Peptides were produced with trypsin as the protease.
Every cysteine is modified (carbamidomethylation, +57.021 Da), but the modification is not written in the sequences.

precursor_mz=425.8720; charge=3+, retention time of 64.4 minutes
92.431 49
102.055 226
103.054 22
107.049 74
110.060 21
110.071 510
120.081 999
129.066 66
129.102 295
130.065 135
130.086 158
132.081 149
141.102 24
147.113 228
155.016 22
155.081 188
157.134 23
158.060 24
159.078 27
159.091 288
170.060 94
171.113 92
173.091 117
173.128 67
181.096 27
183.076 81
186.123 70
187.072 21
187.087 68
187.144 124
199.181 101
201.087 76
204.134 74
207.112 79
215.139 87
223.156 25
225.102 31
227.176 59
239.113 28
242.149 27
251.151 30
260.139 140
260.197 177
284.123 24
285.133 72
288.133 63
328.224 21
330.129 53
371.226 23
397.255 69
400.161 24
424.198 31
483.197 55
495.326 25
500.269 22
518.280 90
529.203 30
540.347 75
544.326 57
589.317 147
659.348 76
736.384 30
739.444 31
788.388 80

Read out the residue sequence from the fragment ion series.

With m/z 425.8720 and charge 3+, the precursor has a neutral mass of 1274.594 Da.

y series (read from the C-terminus; start 19.018, water plus a proton):
y1 147.113: +128.095 = K
y2 260.197: +113.084 = L/I
y3 397.255: +137.058 = H
y4 544.326: +147.071 = F
y5 659.348: +115.022 = D
y6 788.388: +129.040 = E
Last y ion to whole peptide (MH+): 487.21 = a gap that this step does not resolve

What the steps support is <gap 487.21>EDFHLK; they leave the rest open. L stands for leucine or isoleucine, which have the same mass.

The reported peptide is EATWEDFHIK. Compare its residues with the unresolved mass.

Gap 487.21 -> EATW (487.207)
Whole peptide: calculated 1274.593 Da, measured 1274.594.

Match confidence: 0.99
Assignments:
* 120.081 = imm. F
* 110.071 = imm. H
* 129.102 = y1-H2O+
* 159.091 = imm. W
* 147.113 = y1+
* 102.055 = a1+
* 260.197 = y2+
* 130.086 = y1-NH3+
* 260.139 = int TW-CO
* 173.091 = a2+
* 183.076 = b2-H2O+
* 788.388 = y6+
* 659.348 = y5+
* 201.087 = b2+
* 285.133 = int FH
* 397.255 = y3+
* 288.133 = int TW
* 544.326 = y4+
* 529.203 = int EDFH
* 251.151 = int HI
* 223.156 = int HI-CO
* 284.123 = b3-H2O+
* 400.161 = int DFH